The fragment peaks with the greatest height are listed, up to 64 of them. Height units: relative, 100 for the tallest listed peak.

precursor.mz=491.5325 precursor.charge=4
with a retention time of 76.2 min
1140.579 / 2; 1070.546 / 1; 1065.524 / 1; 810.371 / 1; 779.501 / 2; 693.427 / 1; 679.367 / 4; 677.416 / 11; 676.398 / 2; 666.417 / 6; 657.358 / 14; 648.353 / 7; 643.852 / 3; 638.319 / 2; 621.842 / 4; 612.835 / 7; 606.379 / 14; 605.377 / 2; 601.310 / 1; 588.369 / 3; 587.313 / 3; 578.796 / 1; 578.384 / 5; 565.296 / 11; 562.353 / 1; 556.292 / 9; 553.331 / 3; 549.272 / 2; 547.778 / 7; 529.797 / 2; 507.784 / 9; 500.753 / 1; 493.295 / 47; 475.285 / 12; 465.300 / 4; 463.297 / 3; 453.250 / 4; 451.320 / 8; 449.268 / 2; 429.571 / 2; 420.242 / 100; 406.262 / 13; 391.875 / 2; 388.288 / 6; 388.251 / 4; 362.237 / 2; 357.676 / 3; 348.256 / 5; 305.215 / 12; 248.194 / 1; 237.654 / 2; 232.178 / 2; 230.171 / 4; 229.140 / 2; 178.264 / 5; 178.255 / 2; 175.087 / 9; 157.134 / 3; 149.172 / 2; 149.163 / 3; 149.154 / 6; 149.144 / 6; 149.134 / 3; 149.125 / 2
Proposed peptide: [+304.2071]-TSIAIDTIINQK[+304.2071], carrying a calcium ion in place of two protons (+37.947 Da) at an undetermined site, good
Species: Mus musculus
Observed mass: 1962.101 Da
Explained peaks: y1 = 451.32 | y3 = 693.43 | y7²⁺ = 587.31 | y8²⁺ = 643.85 | y9²⁺ = 679.37 | b1 = 406.26 | b2 = 493.30 | b3 = 606.38 | b4 = 677.42 | y2-NH3 = 562.35 | y3-NH3 = 676.40 | y7-NH3²⁺ = 578.80 | b2-H2O = 475.29 | b3-H2O = 588.37 | a2 = 465.30 | a3 = 578.38 | whole tag = 305.22

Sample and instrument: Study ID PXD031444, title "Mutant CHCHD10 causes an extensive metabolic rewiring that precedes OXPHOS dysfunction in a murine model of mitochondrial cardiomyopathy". The sample under study is from Mus musculus. Sample details: material: heart. Protease used: trypsin. Mass spectrometer Orbitrap Fusion Lumos, fragmentation HCD.